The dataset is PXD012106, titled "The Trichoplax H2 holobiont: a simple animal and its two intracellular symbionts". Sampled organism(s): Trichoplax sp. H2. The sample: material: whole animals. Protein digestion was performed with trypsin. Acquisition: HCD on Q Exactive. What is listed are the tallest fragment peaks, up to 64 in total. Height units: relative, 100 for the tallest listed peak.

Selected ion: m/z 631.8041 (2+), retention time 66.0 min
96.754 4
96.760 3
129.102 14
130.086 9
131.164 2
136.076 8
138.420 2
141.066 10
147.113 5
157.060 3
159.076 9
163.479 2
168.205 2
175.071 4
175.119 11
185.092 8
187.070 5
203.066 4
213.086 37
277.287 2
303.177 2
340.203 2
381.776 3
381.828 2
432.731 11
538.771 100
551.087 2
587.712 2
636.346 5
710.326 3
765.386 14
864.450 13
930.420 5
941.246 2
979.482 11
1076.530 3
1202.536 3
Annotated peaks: [(147.113, "y1+ +K"), (636.346, "y5+"), (765.386, "y6+ +E"), (864.450, "y7+ +V"), (432.731, "y7++"), (979.482, "y8+ +D"), (1076.530, "y9+ +P"), (538.771, "y9++"), (187.070, "b2+ +AD"), (930.420, "b8+"), (129.102, "y1-H2O+"), (130.086, "y1-NH3+"), (159.076, "a2+"), (185.092, "int(DP-CO)"), (213.086, "int(DP)")]
Proposed peptides:
1. ADPDVEFRGEK (99%)
Elemental formula: C54H83N15O20
Calculated monoisotopic mass: 1261.5939 Da
Matched intensity: 76%
Backbone bonds with an ion: 7 of 10
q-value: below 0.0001
Observed mass: 1261.594 Da